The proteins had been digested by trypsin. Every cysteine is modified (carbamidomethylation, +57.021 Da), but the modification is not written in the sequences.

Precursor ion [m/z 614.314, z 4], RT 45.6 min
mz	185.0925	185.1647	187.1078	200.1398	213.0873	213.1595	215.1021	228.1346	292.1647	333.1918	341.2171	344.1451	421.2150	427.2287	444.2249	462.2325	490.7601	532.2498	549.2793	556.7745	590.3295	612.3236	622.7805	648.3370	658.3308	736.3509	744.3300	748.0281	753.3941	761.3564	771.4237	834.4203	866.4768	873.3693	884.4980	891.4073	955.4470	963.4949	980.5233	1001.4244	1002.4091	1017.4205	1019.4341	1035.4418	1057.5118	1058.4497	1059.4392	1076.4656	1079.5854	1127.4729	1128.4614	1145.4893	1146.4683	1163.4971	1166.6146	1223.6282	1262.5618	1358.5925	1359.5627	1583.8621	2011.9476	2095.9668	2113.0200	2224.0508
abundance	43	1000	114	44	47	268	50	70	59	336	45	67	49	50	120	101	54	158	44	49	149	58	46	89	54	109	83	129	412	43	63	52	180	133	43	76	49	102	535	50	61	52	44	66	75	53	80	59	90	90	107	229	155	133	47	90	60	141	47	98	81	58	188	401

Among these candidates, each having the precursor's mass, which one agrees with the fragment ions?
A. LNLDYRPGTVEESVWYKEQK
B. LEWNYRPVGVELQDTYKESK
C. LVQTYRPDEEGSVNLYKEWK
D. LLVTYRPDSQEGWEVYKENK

Answer C: LVQTYRPDEEGSVNLYKEWK. b and y ion matches: 5 for A, 0 for B, 15 for C and 0 for D.

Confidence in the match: 99%
Annotation: y2 (333.1918) | y3 (462.2325) | y4 (590.3295) | y5 (753.3941) | y6 (866.4768) | y7 (980.5233) | y7++ (490.7601) | y8 (1079.5854) | y9 (1166.6146) | y10 (1223.6282) | y10++ (612.3236) | y17++ (1057.5118) | y18+++ (748.0281) | b2 (213.1595) | b3 (341.2171) | y3-H2O (444.2249) | y7-NH3 (963.4949) | y18-H2O (2224.0508) | a2 (185.1647) | int PD-CO (185.0925) | int SV (187.1078) | int VQ-CO (200.1398) | int PD (213.0873) | int VQ (228.1346) | int YK (292.1647) | int YRPD (532.2498) | int QTYR (549.2793)